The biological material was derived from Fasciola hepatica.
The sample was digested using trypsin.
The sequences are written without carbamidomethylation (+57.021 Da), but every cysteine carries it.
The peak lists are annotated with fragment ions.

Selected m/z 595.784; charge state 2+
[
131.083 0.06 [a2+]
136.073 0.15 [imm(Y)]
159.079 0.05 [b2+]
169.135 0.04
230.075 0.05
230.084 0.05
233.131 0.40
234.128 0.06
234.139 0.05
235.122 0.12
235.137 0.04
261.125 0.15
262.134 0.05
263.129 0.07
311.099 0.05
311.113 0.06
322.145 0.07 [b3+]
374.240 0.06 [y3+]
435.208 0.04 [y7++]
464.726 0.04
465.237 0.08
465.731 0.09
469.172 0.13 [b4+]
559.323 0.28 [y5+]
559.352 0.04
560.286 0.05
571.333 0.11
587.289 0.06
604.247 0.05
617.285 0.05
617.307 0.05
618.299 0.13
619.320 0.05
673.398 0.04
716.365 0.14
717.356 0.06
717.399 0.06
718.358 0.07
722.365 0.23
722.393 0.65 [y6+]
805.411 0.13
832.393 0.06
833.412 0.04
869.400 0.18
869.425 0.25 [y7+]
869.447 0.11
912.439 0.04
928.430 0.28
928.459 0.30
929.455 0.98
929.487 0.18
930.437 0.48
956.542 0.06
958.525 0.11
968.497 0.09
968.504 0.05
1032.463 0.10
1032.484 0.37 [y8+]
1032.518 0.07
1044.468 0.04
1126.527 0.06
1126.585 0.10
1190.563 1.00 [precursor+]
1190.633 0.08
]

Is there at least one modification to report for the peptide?
Yes, modified as follows: oxidation on M4.

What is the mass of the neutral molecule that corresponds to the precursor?
Subtract 1.00728 from the m/z and multiply the result by 2: 1189.553 Da.

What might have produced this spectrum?
SAYM[+15.9949]YGQNIK
Certainty: probable, 90%
Other contenders: n/a

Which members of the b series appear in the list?
b2, b3 and b4.